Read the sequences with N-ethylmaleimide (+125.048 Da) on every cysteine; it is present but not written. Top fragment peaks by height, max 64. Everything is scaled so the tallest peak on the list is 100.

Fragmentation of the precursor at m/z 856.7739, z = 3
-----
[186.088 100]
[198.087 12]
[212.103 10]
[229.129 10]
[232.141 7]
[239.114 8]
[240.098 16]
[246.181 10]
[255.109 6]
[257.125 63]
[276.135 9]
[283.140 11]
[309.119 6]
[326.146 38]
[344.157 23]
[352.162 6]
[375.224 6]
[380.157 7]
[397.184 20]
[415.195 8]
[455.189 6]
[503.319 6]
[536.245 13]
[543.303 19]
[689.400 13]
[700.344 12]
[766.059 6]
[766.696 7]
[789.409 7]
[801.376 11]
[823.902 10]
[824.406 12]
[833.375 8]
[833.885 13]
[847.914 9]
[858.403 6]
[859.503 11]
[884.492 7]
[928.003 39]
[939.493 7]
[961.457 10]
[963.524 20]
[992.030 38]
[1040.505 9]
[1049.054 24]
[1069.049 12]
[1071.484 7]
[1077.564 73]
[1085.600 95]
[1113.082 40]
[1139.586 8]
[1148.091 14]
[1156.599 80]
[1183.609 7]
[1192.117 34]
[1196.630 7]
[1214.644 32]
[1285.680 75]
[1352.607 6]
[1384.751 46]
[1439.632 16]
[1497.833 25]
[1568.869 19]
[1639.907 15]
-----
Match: NAASAGNGAGSAAALVAEPEGIWKEVK [confident, 99%]
PTMs: none
Chemical formula: C111H178N32O38
Calculated mass: 2567.2980 Da
Matched intensity: 81%
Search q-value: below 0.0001
Stretches of unproven order: N1-A2, G10-A12, P19-E20, G21-I22, V26-K27
Labelled peaks: b2 at 186.088; a3 at 229.129; b3-H2O at 239.114; b3-NH3 at 240.098; y2 at 246.181; b3 at 257.125; b4-H2O at 326.146; b4 at 344.157; y3 at 375.224; b5-H2O at 397.184; b5 at 415.195; b6-NH3 at 455.189; y4 at 503.319; y9 2+ at 543.303; y5 at 689.400; y7 at 859.503; y18 2+ at 928.003; y19 2+ at 963.524; y20 2+ at 992.030; y21 2+ at 1049.054; y22-NH3 2+ at 1069.049; b14 at 1071.484; y22 2+ at 1077.564; y9 at 1085.600; y23 2+ at 1113.082; y24-NH3 2+ at 1148.091; y24 2+ at 1156.599; y25-NH3 2+ at 1183.609; y25 2+ at 1192.117; y10-H2O at 1196.630; y10 at 1214.644; y11 at 1285.680; y12 at 1384.751; y13 at 1497.833; y14 at 1568.869; y15 at 1639.907

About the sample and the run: Sampled organism(s): Drosophila melanogaster. Recorded for this sample: strain: S2R+; material: cells; genotype: control knockdown (lacZ dsRNA). Proteins were proteolysed with trypsin. Fragmentation: HCD; instrument: Q Exactive Plus.